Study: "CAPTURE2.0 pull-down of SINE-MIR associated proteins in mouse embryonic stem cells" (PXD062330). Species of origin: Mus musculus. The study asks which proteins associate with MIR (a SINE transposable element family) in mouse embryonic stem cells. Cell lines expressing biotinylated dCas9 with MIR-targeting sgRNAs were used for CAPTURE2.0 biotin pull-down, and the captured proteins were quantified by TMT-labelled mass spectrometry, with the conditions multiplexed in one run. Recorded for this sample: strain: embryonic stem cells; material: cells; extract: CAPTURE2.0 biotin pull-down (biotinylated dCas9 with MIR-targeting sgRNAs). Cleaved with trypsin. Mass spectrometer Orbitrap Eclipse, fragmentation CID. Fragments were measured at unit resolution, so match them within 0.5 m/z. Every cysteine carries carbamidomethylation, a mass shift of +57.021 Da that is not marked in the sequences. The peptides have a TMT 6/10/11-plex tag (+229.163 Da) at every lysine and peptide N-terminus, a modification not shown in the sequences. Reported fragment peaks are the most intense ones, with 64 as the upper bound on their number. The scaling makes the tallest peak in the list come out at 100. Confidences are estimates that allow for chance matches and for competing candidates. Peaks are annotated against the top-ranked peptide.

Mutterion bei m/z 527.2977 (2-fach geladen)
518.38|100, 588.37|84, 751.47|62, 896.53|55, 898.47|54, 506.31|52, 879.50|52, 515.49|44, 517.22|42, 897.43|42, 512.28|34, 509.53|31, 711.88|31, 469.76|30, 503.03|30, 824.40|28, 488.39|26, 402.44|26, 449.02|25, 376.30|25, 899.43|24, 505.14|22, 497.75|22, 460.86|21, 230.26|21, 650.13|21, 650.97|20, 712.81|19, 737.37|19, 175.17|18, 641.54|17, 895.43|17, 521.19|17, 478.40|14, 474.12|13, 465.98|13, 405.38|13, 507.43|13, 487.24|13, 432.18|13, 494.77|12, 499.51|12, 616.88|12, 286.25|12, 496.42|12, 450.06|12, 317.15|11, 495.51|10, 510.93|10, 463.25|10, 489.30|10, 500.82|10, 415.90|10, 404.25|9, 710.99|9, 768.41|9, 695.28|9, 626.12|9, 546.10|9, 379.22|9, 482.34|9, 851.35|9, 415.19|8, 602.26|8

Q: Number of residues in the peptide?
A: It contains 7 residues.

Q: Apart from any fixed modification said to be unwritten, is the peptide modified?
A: No, there is none to report.

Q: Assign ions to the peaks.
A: 175.17 = y1, 737.37 = y6, 317.15 = b1, 404.25 = b2, 517.22 = b3, 588.37 = b4, 751.47 = b5, 879.50 = b6, 376.30 = a2, 518.38 = p-18^2+

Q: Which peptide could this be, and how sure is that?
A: SSLAYQR
Estimated probability: 98%

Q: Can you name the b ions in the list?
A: b1, b2, b3, b4, b5 and b6.